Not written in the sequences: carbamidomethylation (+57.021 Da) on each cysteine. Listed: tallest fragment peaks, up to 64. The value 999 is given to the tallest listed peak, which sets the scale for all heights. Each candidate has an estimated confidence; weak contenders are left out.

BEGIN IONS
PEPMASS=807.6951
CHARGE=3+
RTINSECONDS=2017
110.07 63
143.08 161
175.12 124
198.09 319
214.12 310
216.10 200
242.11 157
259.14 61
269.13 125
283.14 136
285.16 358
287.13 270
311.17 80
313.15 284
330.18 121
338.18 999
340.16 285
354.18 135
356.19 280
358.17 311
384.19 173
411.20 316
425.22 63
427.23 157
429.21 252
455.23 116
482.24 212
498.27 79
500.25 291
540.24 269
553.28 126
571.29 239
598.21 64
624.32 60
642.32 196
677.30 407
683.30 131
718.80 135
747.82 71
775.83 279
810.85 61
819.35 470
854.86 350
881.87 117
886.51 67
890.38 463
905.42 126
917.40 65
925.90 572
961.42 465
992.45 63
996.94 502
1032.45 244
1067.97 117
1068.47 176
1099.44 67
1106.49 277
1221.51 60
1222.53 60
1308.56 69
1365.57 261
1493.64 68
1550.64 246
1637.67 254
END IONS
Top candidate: GSAAAAAAAAASGGAGSDNSVEHSDYR
Est. probability: 0.99
Other possibilities: n/a
PTMs: none
Chemical formula: C96H149N33O41
Monoisotopic mass: 2420.0589 Da
Precursor error: +1.9 ppm
Share of listed intensity explained: 85%
Bonds covered: 22 of 26
Organism: Homo sapiens
Neutral mass: 2420.063 Da
Peak labels:
ion	m/z
y1	175.12
y2	338.18
y4	540.24
y5	677.30
y7	905.42
y8	992.45
y9	1106.49
y10	1221.51
y11	1308.56
y12	1365.57
y12^2	683.30
y13^2	718.80
y14	1493.64
y15	1550.64
y15^2	775.83
y16	1637.67
y16^2	819.35
y17^2	854.86
y18^2	890.38
y19^2	925.90
y20^2	961.42
y21^2	996.94
y22^2	1032.45
y23^2	1067.97
b3	216.10
b4	287.13
b5	358.17
b6	429.21
b7	500.25
b8	571.29
b9	642.32
y18-NH3^2	881.87
y19-NH3^2	917.40
b3-H2O	198.09
b4-H2O	269.13
b5-H2O	340.16
b6-H2O	411.20
b7-H2O	482.24
b8-H2O	553.28
b9-H2O	624.32
a4	259.14
a5	330.18
internal AA	143.08
internal AAA	214.12
internal AAAA	285.16
Imm-H	110.07
y23^2 13C	1068.47

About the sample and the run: The sample material stems from Homo sapiens. The fragmentation method was HCD.